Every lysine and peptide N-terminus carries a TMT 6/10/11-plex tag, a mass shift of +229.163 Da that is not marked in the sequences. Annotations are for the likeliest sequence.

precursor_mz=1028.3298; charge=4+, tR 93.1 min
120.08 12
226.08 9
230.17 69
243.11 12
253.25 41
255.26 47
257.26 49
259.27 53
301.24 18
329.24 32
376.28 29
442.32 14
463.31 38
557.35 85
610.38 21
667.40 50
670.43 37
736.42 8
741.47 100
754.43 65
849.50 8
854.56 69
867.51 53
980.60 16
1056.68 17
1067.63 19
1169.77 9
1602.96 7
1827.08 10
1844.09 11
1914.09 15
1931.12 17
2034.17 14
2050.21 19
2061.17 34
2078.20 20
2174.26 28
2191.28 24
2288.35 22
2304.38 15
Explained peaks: -
Putative peptide: no peptide assigned

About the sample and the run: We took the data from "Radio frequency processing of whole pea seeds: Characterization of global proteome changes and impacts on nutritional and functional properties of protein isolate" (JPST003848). Sample from Lathyrus oleraceus subsp. oleraceus. Experimental condition: material: seed protein isolate. The proteins underwent trypsin digestion. Instrument of acquisition: Q Exactive.